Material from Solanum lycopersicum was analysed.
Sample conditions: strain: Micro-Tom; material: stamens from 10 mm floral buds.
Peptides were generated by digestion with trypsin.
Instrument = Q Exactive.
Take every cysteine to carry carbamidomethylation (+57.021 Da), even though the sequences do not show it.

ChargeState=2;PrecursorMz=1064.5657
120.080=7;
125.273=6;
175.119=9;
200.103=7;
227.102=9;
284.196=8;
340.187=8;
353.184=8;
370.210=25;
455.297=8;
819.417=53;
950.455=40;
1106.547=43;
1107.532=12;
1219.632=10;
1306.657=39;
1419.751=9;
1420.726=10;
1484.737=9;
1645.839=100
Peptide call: AQLGLPELSLGVMPGFGGTQR
Conf.: very strong
PTMs: none
Calculated monoisotopic mass: 2127.1147 Da
Matched intensity: 89%
Cleavages seen: 10 of 20
Protein match: Uncharacterized protein (A0A3Q7I313)
Measured neutral mass: 2127.117 Da
Order taken from the database: A1-Q2, L3-G4, P6-E7, G11-V12, P14-Q20
Ions assigned: 120.080 [imm F], 175.119 [y1], 200.103 [b2], 227.102 [int. PE], 284.196 [int. LGL], 340.187 [int. LPE], 353.184 [b4-NH3], 370.210 [b4], 819.417 [y8], 950.455 [y9], 1106.547 [y11], 1219.632 [y12], 1306.657 [y13], 1419.751 [y14], 1645.839 [y16]